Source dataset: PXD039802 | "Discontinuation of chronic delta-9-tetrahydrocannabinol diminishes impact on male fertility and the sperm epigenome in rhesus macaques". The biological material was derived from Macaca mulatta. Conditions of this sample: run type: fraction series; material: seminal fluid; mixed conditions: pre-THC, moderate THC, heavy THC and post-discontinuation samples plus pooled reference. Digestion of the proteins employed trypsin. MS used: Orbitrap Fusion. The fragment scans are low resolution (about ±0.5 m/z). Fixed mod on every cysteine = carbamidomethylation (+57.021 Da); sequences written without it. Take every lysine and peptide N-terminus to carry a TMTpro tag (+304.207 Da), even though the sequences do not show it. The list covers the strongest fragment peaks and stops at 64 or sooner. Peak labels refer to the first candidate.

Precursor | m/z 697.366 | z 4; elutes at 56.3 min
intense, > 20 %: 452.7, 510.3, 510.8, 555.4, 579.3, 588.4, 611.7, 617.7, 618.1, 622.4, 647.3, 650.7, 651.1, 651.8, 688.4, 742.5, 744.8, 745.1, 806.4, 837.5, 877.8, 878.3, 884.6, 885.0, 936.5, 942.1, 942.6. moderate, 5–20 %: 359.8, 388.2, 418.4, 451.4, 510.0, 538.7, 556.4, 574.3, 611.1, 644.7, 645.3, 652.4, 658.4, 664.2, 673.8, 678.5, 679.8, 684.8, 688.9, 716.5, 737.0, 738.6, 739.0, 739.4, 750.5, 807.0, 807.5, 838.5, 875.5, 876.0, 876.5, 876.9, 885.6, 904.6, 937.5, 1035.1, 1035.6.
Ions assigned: 622.4 = y5, 750.5 = y6, 837.5 = y7, 936.5 = y8, 742.5 = y10^2, 806.4 = y11^2, 884.6 = y13^2, 942.1 = y14^2, 1035.1 = y16^2, 744.8 = y17^3, 418.4 = b1, 555.4 = b2, 359.8 = b3^2, 904.6 = b5, 452.7 = b5^2, 510.3 = b6^2, 588.4 = b8^2, 651.1 = b12^3, 556.4 = b2 iso1, 838.5 = y7 iso1, 937.5 = y8 iso1
Best candidate: LHYGEN[Deamidated]GVQKDVSQSSICR [98%]
Formula: C106[13C]14H194N30[15N]4O39S
Theoretical neutral mass: 2785.4314 Da
Backbone bonds with an ion: 11 of 18
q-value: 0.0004
Protein: Semenogelin II (A0A5F8AN13)
Residues: 412-430
Observed mass: 2785.435 Da
Order taken from the database: G4-E5, G7-V8, K10-D11, S15-R19